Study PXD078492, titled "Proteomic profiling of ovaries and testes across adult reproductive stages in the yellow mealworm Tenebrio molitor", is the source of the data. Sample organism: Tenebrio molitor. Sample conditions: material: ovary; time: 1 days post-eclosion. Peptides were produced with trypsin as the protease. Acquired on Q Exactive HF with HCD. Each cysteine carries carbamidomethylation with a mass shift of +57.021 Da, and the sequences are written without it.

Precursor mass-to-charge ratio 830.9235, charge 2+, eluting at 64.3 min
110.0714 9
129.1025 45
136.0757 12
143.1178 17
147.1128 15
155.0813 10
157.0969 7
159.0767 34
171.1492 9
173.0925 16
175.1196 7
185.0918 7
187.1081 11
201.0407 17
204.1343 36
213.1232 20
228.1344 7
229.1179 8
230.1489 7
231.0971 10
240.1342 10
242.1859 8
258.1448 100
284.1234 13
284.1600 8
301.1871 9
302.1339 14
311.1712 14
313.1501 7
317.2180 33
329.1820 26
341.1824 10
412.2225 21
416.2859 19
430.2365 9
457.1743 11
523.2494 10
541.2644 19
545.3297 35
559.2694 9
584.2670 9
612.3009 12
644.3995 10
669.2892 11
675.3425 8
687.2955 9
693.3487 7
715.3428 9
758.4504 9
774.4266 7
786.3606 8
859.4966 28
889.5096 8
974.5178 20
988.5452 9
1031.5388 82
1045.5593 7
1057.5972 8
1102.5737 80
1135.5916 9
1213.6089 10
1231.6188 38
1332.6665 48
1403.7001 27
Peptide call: no confident match
Precursor neutral mass: 1659.832 Da